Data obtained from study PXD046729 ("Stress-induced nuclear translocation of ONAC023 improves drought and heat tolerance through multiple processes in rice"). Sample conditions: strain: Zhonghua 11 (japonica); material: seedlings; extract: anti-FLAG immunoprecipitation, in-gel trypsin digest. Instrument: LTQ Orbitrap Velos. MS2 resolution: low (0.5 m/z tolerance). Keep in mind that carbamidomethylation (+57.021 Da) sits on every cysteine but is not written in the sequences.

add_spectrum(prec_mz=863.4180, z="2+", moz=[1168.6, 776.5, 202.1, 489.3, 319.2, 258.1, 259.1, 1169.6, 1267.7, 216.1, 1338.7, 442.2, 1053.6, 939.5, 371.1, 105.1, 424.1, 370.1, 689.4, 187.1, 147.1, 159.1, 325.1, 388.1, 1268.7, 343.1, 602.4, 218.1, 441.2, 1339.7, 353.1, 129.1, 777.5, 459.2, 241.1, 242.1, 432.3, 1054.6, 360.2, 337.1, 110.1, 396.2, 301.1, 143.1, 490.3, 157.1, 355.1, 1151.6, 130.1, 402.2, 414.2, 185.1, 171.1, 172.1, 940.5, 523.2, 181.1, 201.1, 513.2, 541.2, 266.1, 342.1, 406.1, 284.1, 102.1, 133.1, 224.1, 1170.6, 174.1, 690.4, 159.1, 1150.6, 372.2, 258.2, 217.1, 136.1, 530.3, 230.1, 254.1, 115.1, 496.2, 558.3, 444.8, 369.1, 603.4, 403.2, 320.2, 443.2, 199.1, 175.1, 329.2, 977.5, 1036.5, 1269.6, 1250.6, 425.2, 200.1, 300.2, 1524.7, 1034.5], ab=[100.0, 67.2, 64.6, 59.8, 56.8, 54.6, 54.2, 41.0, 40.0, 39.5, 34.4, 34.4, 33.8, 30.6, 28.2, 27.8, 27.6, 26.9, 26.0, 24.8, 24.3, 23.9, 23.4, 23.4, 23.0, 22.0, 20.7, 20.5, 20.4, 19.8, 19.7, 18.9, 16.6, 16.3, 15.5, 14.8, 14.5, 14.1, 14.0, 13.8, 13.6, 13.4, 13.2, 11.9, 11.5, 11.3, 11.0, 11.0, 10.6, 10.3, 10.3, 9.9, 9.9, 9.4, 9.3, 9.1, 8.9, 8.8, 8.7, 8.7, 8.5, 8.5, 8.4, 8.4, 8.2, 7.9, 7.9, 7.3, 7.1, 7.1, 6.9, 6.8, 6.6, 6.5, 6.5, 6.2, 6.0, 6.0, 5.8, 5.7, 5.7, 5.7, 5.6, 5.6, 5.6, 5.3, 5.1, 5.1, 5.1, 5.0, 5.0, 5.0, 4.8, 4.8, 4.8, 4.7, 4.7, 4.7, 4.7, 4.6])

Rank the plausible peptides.
QPFSPVHPFSIFS[Phospho]R (prob. 95%)

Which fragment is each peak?
342.1 -> y2, 489.3 -> y3, 602.4 -> y4, 689.4 -> y5, 157.1 -> y1-H2O, 325.1 -> y2-NH3, 1053.6 -> y8-NH3, 1151.6 -> y9-H2O, 1168.6 -> y10-H3PO4, 355.1 -> b3-H2O, 442.2 -> b4-H2O, 432.3 -> a4, 776.5 -> b13^2 or b7-NH3, 110.1 -> imm(H), 490.3 -> y3 isotope, 603.4 -> y4 isotope, 690.4 -> y5 isotope, 1054.6 -> y8-NH3 isotope

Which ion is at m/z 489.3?
The signal at m/z 489.3 corresponds to y3, namely the last 3 residues (FSR), charge 1+.

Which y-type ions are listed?
y2, y3, y4 and y5.

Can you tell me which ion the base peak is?
Assignment for m/z 1168.6: y10-H3PO4, i.e. the last 10 residues (PVHPFSIFSR), charge 1+ after loss of phosphoric acid.